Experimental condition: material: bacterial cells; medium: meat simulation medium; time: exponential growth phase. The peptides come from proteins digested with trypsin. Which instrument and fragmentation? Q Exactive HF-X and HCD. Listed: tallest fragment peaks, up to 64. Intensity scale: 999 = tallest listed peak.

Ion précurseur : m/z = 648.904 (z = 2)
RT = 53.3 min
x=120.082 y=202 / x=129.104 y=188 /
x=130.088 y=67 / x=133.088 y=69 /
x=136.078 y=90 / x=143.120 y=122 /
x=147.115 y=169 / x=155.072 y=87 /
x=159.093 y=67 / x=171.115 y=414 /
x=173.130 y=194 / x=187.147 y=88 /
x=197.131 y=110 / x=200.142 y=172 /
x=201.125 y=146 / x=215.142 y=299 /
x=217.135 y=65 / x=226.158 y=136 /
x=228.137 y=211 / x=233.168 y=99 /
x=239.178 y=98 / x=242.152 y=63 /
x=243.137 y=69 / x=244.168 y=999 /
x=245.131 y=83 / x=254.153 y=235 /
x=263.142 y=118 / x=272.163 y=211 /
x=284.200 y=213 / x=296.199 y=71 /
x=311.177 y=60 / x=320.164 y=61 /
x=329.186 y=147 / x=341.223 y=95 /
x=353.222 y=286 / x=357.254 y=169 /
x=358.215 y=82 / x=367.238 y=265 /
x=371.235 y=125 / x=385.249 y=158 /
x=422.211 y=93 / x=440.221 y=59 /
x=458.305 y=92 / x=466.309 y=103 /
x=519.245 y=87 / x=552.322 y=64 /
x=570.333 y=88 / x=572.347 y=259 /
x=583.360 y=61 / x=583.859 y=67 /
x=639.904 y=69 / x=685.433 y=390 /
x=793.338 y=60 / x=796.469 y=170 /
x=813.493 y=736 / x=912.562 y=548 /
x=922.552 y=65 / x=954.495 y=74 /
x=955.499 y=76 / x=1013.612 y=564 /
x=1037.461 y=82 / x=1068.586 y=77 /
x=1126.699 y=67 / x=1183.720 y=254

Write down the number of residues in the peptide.
It has 12 residues.

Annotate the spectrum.
147.115 -> y1 +K; 244.168 -> y2 +P; 357.254 -> y3 +L; 458.305 -> y4 +T; 572.347 -> y5 +N; 685.433 -> y6 +L; 813.493 -> y7 +Q; 912.562 -> y8 +V; 1013.612 -> y9 +T; 1126.699 -> y10 +L; 1183.720 -> y11 +G; 171.115 -> b2 +IG; 284.200 -> b3 +L; 385.249 -> b4 +T; 129.104 -> y1-H2O; 130.088 -> y1-NH3; 226.158 -> y2-H2O; 796.469 -> y7-NH3; 583.360 -> y11-H2O^2; 367.238 -> b4-H2O; 466.309 -> b5-H2O; 922.552 -> b9-H2O; 143.120 -> a2; 639.904 -> precursor-H2O^2; 173.130 -> internal TV-CO; 187.147 -> internal LT-CO; 197.131 -> internal LT-H2O; 200.142 -> internal VQ-CO; 201.125 -> internal TV; 215.142 -> internal LT; 228.137 -> internal VQ; 242.152 -> internal QL; 254.153 -> internal GLT-H2O; 272.163 -> internal GLT; 311.177 -> internal TVQ-H2O; 329.186 -> internal TVQ; 341.223 -> internal VQL; 371.235 -> internal GLTV; 583.859 -> y11-H2O^2 iso1

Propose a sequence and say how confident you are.
IGLTVQLNTLPK
Posterior probability: 99%